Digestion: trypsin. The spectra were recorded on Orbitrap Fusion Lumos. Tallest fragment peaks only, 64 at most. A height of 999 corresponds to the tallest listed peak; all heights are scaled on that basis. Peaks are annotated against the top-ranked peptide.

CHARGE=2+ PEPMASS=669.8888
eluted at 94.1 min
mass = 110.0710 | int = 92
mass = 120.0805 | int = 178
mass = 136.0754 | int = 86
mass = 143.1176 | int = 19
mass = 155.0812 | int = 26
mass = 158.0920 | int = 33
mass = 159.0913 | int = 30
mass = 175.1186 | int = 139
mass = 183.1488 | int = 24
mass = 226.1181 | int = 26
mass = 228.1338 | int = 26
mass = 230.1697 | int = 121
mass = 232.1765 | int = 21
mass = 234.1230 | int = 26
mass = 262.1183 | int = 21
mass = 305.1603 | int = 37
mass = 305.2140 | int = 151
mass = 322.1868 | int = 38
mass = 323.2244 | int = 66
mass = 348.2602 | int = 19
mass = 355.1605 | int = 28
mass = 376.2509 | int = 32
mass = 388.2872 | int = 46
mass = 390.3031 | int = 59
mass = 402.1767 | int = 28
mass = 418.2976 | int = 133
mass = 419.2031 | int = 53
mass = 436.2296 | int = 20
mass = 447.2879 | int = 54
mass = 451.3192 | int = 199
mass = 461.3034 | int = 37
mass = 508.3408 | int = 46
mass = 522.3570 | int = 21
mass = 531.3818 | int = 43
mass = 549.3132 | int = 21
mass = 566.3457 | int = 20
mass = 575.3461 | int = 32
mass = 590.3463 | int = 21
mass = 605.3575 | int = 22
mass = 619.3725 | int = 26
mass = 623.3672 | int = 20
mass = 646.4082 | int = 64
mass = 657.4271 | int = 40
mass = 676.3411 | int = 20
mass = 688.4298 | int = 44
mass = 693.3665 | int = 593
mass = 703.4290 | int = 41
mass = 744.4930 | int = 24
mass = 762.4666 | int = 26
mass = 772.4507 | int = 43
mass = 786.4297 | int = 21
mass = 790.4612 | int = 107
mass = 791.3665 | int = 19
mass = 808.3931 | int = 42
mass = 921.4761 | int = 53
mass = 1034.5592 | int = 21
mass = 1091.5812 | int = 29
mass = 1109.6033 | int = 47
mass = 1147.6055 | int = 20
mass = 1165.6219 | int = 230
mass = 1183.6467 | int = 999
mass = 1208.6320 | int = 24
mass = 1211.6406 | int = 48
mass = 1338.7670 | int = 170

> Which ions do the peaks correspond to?
y1+ +R at 175.1186, y2+ +F at 322.1868, y3+ +N at 436.2296, y4+ +I at 549.3132, y6+ +GS at 693.3665, y7+ +D at 808.3931, y8+ +L at 921.4761, b1+ +[+304.2071]-L at 418.2976, b2+ +L at 531.3818, b3+ +D at 646.4082, b4+ +G at 703.4290, b5+ +S at 790.4612, y1-NH3+ at 158.0920, y2-NH3+ at 305.1603, y3-NH3+ at 419.2031, y6-NH3+ at 676.3411, y7-NH3+ at 791.3665, b5-H2O+ at 772.4507, a1+ at 390.3031, a5+ at 762.4666, precursor+ at 1338.7670, immonium F at 120.0805, intact tag at 305.2140

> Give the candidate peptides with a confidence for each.
[+304.2071]-LLDGSINFR [near certain, 99%]